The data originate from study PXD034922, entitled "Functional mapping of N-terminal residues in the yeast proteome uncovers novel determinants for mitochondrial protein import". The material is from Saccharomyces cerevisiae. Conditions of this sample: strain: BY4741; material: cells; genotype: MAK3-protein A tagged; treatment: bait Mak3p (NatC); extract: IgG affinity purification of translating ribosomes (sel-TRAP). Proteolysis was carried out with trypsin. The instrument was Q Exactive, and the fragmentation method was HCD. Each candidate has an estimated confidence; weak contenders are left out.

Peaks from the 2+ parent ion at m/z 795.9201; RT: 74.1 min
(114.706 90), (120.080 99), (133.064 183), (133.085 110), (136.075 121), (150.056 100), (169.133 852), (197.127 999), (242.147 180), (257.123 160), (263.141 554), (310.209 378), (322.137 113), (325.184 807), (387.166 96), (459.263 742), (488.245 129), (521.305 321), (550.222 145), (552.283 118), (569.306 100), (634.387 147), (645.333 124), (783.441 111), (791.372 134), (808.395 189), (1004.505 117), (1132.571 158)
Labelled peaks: y1 = 150.056, y2 = 263.141, y4 = 459.263, y7 = 783.441, b2 = 242.147, b5 = 645.333, b6 = 808.395, b8 = 1004.505, b9 = 1132.571, b6-17 = 791.372, internal PVL = 310.209, internal PVQ = 325.184, internal YPVQ = 488.245, internal PVQPV = 521.305, internal PVQPVL = 634.387, Imm-F = 120.080, Imm-Y = 136.075
Interpretation: LQQQFYPVQPVLM, confident, 99%
Modified residues: none | Elemental formula: C75H115N17O19S | Backbone bonds with an ion: 7 of 12 | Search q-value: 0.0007 | Protein: RNA-binding protein SRO9 (SRO9, P25567) | Protein positions: 248-260 | Specificity: one end was not made by the enzyme